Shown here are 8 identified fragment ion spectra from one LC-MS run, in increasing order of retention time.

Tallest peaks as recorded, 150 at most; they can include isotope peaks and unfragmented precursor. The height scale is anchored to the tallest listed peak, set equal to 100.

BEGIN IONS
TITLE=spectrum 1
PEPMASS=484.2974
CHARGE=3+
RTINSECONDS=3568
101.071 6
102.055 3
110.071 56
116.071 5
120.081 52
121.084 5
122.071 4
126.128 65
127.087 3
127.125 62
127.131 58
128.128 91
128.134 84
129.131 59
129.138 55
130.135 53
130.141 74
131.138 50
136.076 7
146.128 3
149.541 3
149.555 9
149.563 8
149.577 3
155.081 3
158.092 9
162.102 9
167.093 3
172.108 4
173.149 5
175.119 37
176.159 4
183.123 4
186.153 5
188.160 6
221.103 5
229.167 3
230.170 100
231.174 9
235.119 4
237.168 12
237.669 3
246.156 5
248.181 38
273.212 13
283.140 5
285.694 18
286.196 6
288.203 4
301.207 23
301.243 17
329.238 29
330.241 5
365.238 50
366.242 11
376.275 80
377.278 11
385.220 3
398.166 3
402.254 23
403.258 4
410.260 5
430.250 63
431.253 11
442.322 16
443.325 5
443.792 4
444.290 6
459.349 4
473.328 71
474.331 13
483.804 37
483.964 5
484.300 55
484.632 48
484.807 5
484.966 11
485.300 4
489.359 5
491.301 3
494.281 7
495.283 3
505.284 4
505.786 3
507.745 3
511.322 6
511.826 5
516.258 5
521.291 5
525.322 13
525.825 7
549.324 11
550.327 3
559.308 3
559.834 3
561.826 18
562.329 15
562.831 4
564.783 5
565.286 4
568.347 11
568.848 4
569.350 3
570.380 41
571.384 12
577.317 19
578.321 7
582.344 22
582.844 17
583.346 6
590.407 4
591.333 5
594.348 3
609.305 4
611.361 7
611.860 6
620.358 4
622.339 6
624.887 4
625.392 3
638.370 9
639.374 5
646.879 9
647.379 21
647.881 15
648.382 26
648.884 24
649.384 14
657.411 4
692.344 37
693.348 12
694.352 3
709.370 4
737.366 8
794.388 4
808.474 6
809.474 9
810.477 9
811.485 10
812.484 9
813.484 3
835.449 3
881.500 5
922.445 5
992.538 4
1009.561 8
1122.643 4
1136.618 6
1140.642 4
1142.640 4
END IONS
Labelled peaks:
101.071 → imm. Q
110.071 → imm. H
126.128 → reporter ion
127.125 → reporter ion
127.131 → reporter ion
128.128 → reporter ion
128.134 → reporter ion
129.131 → reporter ion
129.138 → reporter ion
130.135 → reporter ion
130.141 → reporter ion
131.138 → reporter ion
158.092 → y1-NH3
175.119 → y1
230.170 → cleaved tag
231.174 → cleaved tag iso1
301.243 → a1
329.238 → b1
330.241 → b1 iso1
442.322 → b2
443.325 → b2 iso1
484.300 → prec(3+)
484.632 → prec(3+) iso1
484.966 → prec(3+) iso2
485.300 → prec(3+) iso3
505.284 → y8(2+)
505.786 → y8(2+) iso1
561.826 → y9(2+)
562.329 → y9(2+) iso1
562.831 → y9(2+) iso2
570.380 → b3
571.384 → b3 iso1
881.500 → y7
992.538 → y8-NH3
1009.561 → y8
1122.643 → y9
Best hit: [TMT6plex]-VLQVNHVRTR (prob. 0.85); anything else (prob. 0.15)
Modifications: a TMT 6/10/11-plex tag on the N-terminus | Precursor error: -1.9 ppm | Matched intensity: 50%

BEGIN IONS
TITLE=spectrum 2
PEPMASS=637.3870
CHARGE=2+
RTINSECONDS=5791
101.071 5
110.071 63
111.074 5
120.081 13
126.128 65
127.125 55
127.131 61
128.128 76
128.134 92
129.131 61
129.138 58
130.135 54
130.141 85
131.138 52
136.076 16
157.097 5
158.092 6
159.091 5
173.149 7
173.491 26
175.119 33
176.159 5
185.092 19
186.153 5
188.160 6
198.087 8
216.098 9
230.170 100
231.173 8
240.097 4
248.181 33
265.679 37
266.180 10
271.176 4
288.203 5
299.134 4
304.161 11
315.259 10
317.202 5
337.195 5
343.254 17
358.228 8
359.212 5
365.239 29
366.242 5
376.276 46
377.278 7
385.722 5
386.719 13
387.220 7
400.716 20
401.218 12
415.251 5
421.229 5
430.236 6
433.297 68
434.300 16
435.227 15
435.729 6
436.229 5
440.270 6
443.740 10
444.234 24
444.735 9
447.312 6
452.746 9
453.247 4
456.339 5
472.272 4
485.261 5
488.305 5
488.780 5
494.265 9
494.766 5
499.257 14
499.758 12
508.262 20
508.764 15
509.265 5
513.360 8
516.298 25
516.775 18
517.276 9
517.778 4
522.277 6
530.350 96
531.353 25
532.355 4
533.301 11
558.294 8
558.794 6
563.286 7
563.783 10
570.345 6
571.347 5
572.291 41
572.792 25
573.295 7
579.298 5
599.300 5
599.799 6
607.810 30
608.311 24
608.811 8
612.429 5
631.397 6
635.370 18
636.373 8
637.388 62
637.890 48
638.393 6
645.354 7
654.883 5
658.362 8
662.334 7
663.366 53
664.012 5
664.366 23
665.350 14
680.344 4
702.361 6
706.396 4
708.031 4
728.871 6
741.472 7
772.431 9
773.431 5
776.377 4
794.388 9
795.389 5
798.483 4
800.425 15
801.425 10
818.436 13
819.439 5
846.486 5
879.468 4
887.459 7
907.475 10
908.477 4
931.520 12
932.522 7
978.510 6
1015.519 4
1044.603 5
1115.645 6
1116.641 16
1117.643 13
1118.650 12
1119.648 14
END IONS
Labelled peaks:
126.128 → reporter ion
127.125 → reporter ion
127.131 → reporter ion
128.128 → reporter ion
128.134 → reporter ion
129.131 → reporter ion
129.138 → reporter ion
130.135 → reporter ion
130.141 → reporter ion
131.138 → reporter ion
158.092 → y1-NH3
175.119 → y1
230.170 → cleaved tag
231.173 → cleaved tag iso1
271.176 → y2-NH3
288.203 → y2
315.259 → a1
343.254 → b1
400.716 → y8-H2O(2+)
401.218 → y8-H2O(2+) iso1
456.339 → b2
513.360 → b3
533.301 → y5
612.429 → b4
637.388 → prec(2+)
637.890 → prec(2+) iso1
638.393 → prec(2+) iso2
741.472 → b5
800.425 → y8-H2O
801.425 → y8-H2O iso1
818.436 → y8
819.439 → y8 iso1
931.520 → y9
932.522 → y9 iso1
Best hit: [TMT6plex]-LLGVEGSTLR (prob. 0.90)
Modifications: a TMT 6/10/11-plex tag on the N-terminus | Precursor error: -0.8 ppm | Matched intensity: 43%

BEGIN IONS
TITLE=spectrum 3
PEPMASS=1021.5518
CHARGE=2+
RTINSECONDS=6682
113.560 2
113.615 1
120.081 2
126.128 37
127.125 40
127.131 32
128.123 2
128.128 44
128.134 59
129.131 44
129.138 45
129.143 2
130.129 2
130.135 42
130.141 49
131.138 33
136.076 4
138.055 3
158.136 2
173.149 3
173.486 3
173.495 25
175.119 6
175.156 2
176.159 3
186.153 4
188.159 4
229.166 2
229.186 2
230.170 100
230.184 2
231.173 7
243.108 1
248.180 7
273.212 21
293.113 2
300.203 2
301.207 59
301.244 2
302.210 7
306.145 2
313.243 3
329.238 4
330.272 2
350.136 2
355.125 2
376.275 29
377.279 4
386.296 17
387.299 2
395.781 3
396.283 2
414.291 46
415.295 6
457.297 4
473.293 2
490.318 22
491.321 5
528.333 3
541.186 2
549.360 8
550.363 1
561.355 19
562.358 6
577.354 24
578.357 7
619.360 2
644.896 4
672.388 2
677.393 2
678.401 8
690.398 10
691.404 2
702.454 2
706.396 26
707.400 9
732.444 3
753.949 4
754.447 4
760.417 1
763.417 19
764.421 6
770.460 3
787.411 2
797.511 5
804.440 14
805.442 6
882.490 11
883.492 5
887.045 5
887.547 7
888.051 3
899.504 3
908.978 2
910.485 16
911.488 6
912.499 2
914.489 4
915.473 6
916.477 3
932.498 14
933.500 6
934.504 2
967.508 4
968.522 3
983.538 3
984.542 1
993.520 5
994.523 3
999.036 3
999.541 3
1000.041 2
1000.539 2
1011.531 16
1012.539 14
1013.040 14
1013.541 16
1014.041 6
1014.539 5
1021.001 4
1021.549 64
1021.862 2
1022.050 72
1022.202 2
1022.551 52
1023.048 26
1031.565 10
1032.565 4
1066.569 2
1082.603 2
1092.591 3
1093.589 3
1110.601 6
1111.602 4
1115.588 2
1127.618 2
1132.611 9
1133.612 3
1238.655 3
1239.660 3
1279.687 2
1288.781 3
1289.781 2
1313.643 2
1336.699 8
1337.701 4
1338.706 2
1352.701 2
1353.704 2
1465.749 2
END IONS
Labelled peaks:
120.081 → imm. F
126.128 → reporter ion
127.125 → reporter ion
127.131 → reporter ion
128.123 → reporter ion
128.128 → reporter ion
128.134 → reporter ion
129.131 → reporter ion
129.138 → reporter ion
129.143 → reporter ion
130.129 → reporter ion
130.135 → reporter ion
130.141 → reporter ion
131.138 → reporter ion
136.076 → imm. Y
230.170 → cleaved tag
231.173 → cleaved tag iso1
243.108 → int QN
273.212 → a1
293.113 → int YE
301.207 → b1
302.210 → b1 iso1
306.145 → int GFT
350.136 → int YEG
376.275 → y1
377.279 → y1 iso1
386.296 → a2
387.299 → a2 iso1
414.291 → b2
415.295 → b2 iso1
473.293 → y2-NH3
490.318 → y2
491.321 → y2 iso1
549.360 → a3
550.363 → a3 iso1
561.355 → y3
562.358 → y3 iso1
577.354 → b3
578.357 → b3 iso1
672.388 → y4-H2O
678.401 → a4
690.398 → y4
691.404 → y4 iso1
706.396 → b4
707.400 → b4 iso1
763.417 → b5
764.421 → b5 iso1
787.411 → y5-NH3
804.440 → y5
805.442 → y5 iso1
882.490 → a6
883.492 → a6 iso1
910.485 → b6
911.488 → b6 iso1
912.499 → b6 iso2
914.489 → y6-H2O
915.473 → y6-NH3
916.477 → y6-NH3 iso1
932.498 → y6
933.500 → y6 iso1
934.504 → y6 iso2
983.538 → a7
984.542 → a7 iso1
993.520 → b7-H2O
994.523 → b7-H2O iso1
1011.531 → b7
1012.539 → b7 iso1
1013.541 → b7 iso2
1014.539 → b7 iso3
1021.549 → prec(2+)
1022.050 → prec(2+) iso1
1022.551 → prec(2+) iso2
1023.048 → prec(2+) iso3
1031.565 → y7
1032.565 → y7 iso1
1082.603 → a8
1092.591 → b8-H2O
1093.589 → b8-H2O iso1
1110.601 → b8
1111.602 → b8 iso1
1115.588 → y8-NH3
1132.611 → y8
1133.612 → y8 iso1
1238.655 → b9
1239.660 → b9 iso1
1279.687 → y9
1336.699 → y10
1337.701 → y10 iso1
1338.706 → y10 iso2
1352.701 → b10
1353.704 → b10 iso1
1465.749 → y11
Best hit: [TMT6plex]-AIYEGFTVQNEANK[TMT6plex] (prob. 0.99)
Modifications: a TMT 6/10/11-plex tag on the N-terminus and a TMT 6/10/11-plex tag on K14 | Precursor error: +0.2 ppm | Matched intensity: 87%

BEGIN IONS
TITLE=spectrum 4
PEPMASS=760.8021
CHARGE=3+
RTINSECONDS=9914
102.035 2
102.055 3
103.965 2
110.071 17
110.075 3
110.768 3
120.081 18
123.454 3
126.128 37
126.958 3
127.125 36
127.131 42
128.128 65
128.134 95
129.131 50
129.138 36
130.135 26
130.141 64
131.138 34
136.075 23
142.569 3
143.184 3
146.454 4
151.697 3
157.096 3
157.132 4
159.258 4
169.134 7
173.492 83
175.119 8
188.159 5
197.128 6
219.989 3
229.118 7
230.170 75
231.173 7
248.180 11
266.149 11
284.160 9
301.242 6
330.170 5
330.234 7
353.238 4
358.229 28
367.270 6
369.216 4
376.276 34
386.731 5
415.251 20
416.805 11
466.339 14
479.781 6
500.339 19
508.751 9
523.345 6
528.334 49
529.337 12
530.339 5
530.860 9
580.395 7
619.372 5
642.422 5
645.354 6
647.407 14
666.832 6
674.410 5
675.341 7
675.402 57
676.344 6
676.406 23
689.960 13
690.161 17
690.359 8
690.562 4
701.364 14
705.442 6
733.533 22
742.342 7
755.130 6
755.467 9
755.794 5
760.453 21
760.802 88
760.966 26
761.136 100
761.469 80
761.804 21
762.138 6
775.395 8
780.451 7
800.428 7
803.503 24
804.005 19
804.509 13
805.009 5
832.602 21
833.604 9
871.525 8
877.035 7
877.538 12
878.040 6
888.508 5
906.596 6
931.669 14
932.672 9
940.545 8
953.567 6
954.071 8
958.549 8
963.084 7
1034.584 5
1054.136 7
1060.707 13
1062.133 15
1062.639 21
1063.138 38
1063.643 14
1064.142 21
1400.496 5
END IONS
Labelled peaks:
102.055 → imm. E
120.081 → imm. F
126.128 → reporter ion
127.125 → reporter ion
127.131 → reporter ion
128.128 → reporter ion
128.134 → reporter ion
129.131 → reporter ion
129.138 → reporter ion
130.135 → reporter ion
130.141 → reporter ion
131.138 → reporter ion
136.075 → imm. Y
169.134 → int PV-CO
197.128 → int PV
229.118 → int VE
230.170 → cleaved tag
231.173 → cleaved tag iso1
266.149 → int PVS-H2O
284.160 → int PVS
330.234 → a1
358.229 → b1
367.270 → y2(2+)
376.276 → y1
415.251 → b2
416.805 → y3(2+)
466.339 → y4(2+)
500.339 → a3
528.334 → b3
529.337 → b3 iso1
530.339 → b3 iso2
530.860 → y5(2+)
580.395 → y6(2+)
647.407 → a4
675.402 → b4
676.406 → b4 iso1
705.442 → y8(2+)
733.533 → y2
755.130 → prec-NH3(3+)
755.467 → prec-NH3(3+) iso1
760.802 → prec(3+)
761.136 → prec(3+) iso1
761.469 → prec(3+) iso2
761.804 → prec(3+) iso3
803.503 → y10(2+)
804.005 → y10(2+) iso1
804.509 → y10(2+) iso2
805.009 → y10(2+) iso3
832.602 → y3
833.604 → y3 iso1
871.525 → b6
877.035 → y11(2+)
877.538 → y11(2+) iso1
878.040 → y11(2+) iso2
931.669 → y4
932.672 → y4 iso1
940.545 → b7-H2O
953.567 → y13-NH3(2+)
954.071 → y13-NH3(2+) iso1
958.549 → b7
1060.707 → y5
Best hit: [TMT6plex]-QGIFPVSYVEVVK[TMT6plex]K[TMT6plex] (prob. 0.99)
Modifications: a TMT 6/10/11-plex tag on the N-terminus, a TMT 6/10/11-plex tag on K13 and a TMT 6/10/11-plex tag on K14 | Precursor error: -0.7 ppm | Matched intensity: 73%

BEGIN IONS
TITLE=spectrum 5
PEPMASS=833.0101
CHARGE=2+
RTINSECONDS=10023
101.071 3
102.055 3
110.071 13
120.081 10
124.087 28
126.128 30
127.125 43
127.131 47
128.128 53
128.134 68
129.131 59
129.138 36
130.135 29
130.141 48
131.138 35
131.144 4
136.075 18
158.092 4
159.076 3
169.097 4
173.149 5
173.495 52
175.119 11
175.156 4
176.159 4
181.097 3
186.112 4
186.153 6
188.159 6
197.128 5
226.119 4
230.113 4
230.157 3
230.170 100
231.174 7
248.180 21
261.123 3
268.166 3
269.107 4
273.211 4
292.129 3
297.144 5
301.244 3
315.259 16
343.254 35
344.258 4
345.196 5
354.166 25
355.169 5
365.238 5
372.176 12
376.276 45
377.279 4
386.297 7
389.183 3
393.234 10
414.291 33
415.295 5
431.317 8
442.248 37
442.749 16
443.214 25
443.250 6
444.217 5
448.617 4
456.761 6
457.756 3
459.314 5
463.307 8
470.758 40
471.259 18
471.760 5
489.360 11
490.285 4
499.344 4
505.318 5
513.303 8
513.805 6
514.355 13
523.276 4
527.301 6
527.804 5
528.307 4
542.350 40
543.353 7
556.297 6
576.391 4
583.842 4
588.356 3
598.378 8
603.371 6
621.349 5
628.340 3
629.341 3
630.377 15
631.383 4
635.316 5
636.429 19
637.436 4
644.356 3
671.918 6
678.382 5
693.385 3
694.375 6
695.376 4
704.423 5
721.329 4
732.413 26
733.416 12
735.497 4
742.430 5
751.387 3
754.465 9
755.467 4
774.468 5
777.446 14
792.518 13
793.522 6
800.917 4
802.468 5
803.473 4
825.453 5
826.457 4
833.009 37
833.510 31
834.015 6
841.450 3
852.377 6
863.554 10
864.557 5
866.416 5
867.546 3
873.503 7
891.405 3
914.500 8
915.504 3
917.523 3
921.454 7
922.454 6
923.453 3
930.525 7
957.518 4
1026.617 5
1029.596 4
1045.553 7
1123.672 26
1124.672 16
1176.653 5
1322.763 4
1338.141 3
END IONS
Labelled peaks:
101.071 → imm. Q
120.081 → imm. F
126.128 → reporter ion
127.125 → reporter ion
127.131 → reporter ion
128.128 → reporter ion
128.134 → reporter ion
129.131 → reporter ion
129.138 → reporter ion
130.135 → reporter ion
130.141 → reporter ion
131.138 → reporter ion
131.144 → reporter ion
136.075 → imm. Y
230.170 → cleaved tag
231.174 → cleaved tag iso1
292.129 → int YAG
315.259 → a1
343.254 → b1
344.258 → b1 iso1
376.276 → y1
377.279 → y1 iso1
386.297 → a2
389.183 → int QPY
414.291 → b2
415.295 → b2 iso1
489.360 → y2
514.355 → a3
542.350 → b3
543.353 → b3 iso1
635.316 → int PYAGVF
636.429 → y3
637.436 → y3 iso1
735.497 → y4
774.468 → a5
792.518 → y5
793.522 → y5 iso1
802.468 → b5
803.473 → b5 iso1
833.009 → prec(2+)
833.510 → prec(2+) iso1
834.015 → prec(2+) iso2
863.554 → y6
864.557 → y6 iso1
873.503 → b6
930.525 → b7
1026.617 → y7
1029.596 → b8
1123.672 → y8
1124.672 → y8 iso1
1176.653 → b9
1322.763 → y10
Best hit: [TMT6plex]-LAQPYAGVFLK[TMT6plex] (prob. 0.99)
Modifications: a TMT 6/10/11-plex tag on the N-terminus and a TMT 6/10/11-plex tag on K11 | Precursor error: -0.6 ppm | Matched intensity: 58% | Protein: Lon protease homolog, mitochondrial (LONP1, A0A8D1J7Z7)
Probable co-eluting peptide: [TMT6plex]-GIVDQSQQAYQEAFEISK[TMT6plex] (3+), giving y2 463.307, b3 499.344, y3 576.391, b5 742.430, b7 957.518

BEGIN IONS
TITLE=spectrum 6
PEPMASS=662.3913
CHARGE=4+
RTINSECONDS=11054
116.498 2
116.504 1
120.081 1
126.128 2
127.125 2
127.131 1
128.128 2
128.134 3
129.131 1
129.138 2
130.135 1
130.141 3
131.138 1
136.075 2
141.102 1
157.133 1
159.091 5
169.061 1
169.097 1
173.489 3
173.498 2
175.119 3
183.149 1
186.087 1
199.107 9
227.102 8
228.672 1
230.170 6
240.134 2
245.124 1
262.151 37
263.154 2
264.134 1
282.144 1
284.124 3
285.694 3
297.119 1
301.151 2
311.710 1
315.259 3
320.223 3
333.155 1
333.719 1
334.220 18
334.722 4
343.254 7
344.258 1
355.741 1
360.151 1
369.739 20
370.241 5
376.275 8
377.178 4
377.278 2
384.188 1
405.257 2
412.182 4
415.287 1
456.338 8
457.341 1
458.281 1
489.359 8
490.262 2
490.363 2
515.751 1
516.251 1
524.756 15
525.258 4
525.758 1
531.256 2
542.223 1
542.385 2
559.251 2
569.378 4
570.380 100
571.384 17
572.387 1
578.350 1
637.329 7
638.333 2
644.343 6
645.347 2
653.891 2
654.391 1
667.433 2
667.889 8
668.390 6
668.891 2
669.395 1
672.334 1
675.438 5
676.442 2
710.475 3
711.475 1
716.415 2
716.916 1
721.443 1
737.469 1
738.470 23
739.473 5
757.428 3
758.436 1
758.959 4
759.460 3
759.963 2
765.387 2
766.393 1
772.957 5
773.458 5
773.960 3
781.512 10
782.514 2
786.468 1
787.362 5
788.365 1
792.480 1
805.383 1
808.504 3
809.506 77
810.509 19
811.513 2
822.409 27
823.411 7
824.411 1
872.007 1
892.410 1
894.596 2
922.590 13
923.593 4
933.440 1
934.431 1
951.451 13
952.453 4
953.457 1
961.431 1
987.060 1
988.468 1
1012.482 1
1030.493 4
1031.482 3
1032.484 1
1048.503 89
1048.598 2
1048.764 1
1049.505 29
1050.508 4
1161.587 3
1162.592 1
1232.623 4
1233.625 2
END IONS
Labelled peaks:
126.128 → reporter ion
127.125 → reporter ion
127.131 → reporter ion
128.128 → reporter ion
128.134 → reporter ion
129.131 → reporter ion
129.138 → reporter ion
130.135 → reporter ion
130.141 → reporter ion
131.138 → reporter ion
136.075 → imm. Y
159.091 → imm. W
230.170 → cleaved tag
315.259 → a1
343.254 → b1
344.258 → b1 iso1
376.275 → y1
377.278 → y1 iso1
458.281 → b2
489.359 → y2
490.363 → y2 iso1
644.343 → b4
645.347 → b4 iso1
667.889 → b8(2+)
668.390 → b8(2+) iso1
668.891 → b8(2+) iso2
669.395 → b8(2+) iso3
675.438 → y3
676.442 → y3 iso1
716.415 → b9(2+)
716.916 → b9(2+) iso1
757.428 → b5
758.436 → b5 iso1
772.957 → b10(2+)
773.458 → b10(2+) iso1
773.960 → b10(2+) iso2
786.468 → y4-NH3
872.007 → b12(2+)
Best hit: [TMT6plex]-IDADIYGK[TMT6plex]PIPTTQWIK[TMT6plex] (prob. 0.90)
Modifications: a TMT 6/10/11-plex tag on the N-terminus, a TMT 6/10/11-plex tag on K8 and a TMT 6/10/11-plex tag on K17 | Precursor error: -1.5 ppm | Matched intensity: 14%

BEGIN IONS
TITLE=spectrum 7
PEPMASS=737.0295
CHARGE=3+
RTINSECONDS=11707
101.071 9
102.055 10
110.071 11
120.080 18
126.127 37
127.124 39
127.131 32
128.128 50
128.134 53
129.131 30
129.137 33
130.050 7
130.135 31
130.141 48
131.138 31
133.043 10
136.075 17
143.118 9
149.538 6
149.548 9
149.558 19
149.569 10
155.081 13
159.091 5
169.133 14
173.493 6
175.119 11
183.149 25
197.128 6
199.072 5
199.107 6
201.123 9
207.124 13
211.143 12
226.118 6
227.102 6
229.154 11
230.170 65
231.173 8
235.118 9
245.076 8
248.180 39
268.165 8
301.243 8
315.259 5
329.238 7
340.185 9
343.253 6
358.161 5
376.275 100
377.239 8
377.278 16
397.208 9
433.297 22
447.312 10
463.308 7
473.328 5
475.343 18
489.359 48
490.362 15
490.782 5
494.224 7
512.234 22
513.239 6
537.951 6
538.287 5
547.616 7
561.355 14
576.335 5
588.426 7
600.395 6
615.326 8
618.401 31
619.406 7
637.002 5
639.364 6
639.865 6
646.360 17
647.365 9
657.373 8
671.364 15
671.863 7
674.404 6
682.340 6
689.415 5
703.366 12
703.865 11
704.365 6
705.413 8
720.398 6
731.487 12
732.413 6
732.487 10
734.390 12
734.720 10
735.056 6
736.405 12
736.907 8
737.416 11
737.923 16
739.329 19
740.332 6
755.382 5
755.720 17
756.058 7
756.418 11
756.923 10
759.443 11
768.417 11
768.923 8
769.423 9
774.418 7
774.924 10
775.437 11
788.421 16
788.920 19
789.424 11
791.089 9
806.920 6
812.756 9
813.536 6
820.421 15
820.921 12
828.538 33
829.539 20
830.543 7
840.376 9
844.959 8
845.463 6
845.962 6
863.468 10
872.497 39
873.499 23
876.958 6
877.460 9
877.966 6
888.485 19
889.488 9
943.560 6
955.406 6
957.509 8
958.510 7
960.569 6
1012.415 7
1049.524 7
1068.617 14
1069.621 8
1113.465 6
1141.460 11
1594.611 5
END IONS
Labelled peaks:
102.055 → imm. E
120.080 → imm. F
126.127 → reporter ion
127.124 → reporter ion
127.131 → reporter ion
128.128 → reporter ion
128.134 → reporter ion
129.131 → reporter ion
129.137 → reporter ion
130.135 → reporter ion
130.141 → reporter ion
131.138 → reporter ion
133.043 → imm. C(cam)
159.091 → imm. W
175.119 → y1
230.170 → cleaved tag
231.173 → cleaved tag iso1
377.239 → b1
657.373 → y5-NH3
674.404 → y5
739.329 → b4
740.332 → b4 iso1
775.437 → y6
840.376 → b5
872.497 → y7
873.499 → y7 iso1
955.406 → b6
1012.415 → b7
1068.617 → y9
1069.621 → y9 iso1
1113.465 → a8
1141.460 → b8
Best hit: [TMT6plex]-FSC[Carbamidomethyl]DTDGEPVPTVTWLR (prob. 0.90)
Modifications: a TMT 6/10/11-plex tag on the N-terminus and carbamidomethylation on C3 | Precursor error: -2.6 ppm | Matched intensity: 34%
Probable co-eluting peptide: [TMT6plex]-TVTDLEC[Carbamidomethyl]VVTGLQQGK[TMT6plex] (3+), giving y1 376.275, y2 433.297, y3 561.355, b4 646.360, y4 689.415, b5 759.443, b6 888.485, y7 960.569

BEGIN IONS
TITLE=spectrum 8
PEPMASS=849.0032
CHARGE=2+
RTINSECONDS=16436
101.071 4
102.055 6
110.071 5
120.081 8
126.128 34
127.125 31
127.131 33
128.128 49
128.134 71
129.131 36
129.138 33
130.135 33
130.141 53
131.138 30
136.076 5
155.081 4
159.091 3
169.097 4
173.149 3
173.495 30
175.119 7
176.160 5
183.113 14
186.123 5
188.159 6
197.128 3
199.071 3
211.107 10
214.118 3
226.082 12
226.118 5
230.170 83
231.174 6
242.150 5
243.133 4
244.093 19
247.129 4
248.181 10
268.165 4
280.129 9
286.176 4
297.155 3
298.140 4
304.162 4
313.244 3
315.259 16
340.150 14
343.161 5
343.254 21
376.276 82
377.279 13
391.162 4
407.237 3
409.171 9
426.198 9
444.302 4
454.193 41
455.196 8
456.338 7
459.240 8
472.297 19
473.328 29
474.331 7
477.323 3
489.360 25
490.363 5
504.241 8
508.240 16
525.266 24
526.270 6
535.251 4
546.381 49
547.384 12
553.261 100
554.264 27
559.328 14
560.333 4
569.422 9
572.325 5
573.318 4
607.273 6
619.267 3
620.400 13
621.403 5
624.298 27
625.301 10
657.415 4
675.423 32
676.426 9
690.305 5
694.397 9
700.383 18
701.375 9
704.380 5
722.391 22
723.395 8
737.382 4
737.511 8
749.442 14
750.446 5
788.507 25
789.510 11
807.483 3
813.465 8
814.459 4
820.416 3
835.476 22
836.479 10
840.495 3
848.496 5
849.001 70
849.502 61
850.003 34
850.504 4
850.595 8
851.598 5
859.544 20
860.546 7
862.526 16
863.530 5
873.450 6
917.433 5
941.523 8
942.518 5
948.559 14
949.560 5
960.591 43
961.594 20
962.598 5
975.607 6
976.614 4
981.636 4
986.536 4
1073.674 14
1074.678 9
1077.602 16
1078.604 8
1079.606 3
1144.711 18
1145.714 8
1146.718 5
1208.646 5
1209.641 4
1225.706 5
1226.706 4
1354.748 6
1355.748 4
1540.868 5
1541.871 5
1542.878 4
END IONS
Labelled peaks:
102.055 → imm. E
126.128 → reporter ion
127.125 → reporter ion
127.131 → reporter ion
128.128 → reporter ion
128.134 → reporter ion
129.131 → reporter ion
129.138 → reporter ion
130.135 → reporter ion
130.141 → reporter ion
131.138 → reporter ion
136.076 → imm. Y
230.170 → cleaved tag
231.174 → cleaved tag iso1
315.259 → a1
343.254 → b1
376.276 → y1
377.279 → y1 iso1
444.302 → a2
472.297 → b2
489.360 → y2
490.363 → y2 iso1
559.328 → b3
560.333 → b3 iso1
620.400 → y3
621.403 → y3 iso1
694.397 → a4
704.380 → b4-H2O
722.391 → b4
723.395 → b4 iso1
749.442 → y4
750.446 → y4 iso1
807.483 → a5
835.476 → b5
836.479 → b5 iso1
840.495 → prec-NH3(2+)
849.001 → prec(2+)
849.502 → prec(2+) iso1
850.003 → prec(2+) iso2
850.504 → prec(2+) iso3
862.526 → y5
863.530 → y5 iso1
948.559 → b6
949.560 → b6 iso1
975.607 → y6
976.614 → y6 iso1
1077.602 → b7
1078.604 → b7 iso1
1079.606 → b7 iso2
1208.646 → b8
1209.641 → b8 iso1
1225.706 → y8
1226.706 → y8 iso1
1354.748 → y9
1355.748 → y9 iso1
Best hit: [TMT6plex]-IESYIIEMLK[TMT6plex] (prob. 0.99)
Modifications: a TMT 6/10/11-plex tag on the N-terminus and a TMT 6/10/11-plex tag on K10 | Precursor error: +1.9 ppm | Matched intensity: 52%

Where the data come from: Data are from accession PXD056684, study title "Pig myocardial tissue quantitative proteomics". The specimen is from Sus scrofa domesticus. Sample details: strain: Large White; material: myocardial tissue. The proteins had been digested by trypsin. Fragmentation by HCD; spectra measured on Orbitrap Fusion.